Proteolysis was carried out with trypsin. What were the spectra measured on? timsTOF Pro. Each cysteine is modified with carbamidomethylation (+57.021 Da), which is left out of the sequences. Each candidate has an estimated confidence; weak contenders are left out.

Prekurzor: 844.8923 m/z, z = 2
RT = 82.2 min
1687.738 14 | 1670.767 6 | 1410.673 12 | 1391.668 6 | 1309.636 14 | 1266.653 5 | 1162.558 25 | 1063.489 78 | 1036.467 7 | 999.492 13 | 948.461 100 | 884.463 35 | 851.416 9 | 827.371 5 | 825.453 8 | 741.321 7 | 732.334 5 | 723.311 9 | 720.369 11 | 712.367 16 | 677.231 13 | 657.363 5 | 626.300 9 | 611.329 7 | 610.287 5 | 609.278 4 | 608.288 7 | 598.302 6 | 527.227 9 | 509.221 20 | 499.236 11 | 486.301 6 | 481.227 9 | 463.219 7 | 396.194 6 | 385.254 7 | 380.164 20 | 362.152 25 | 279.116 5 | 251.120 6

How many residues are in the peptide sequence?
It contains 14 residues.

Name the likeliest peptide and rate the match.
MFTFVDPMSM[+15.9949]TPLR
Estimated confidence: firm
Other contenders: n/a

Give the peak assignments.
y(8) 948.46
y(9) 1063.49
y(8)-CH4SO 884.46
y(10) 1162.56
b(3)-H2O 362.15
b(4)-H2O 509.22
b(3) 380.16
y(11) 1309.64
y(9)-CH4SO 999.49
y(12) 1410.67
a(4) 499.24
y(6) 720.37
b(4) 527.23
b(5) 626.30
y(7) 851.42
b(6)-H2O 723.31
b(6) 741.32
y(3) 385.25
TFVD internal 463.22
b(5)-H2O 608.29
y(4) 486.30
FTF internal 396.19
a(5) 598.30
a(2) 251.12
b(2) 279.12

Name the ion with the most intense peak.
m/z 948.461 is y(8): the last 8 residues (PMSMTPLR), charge 1+.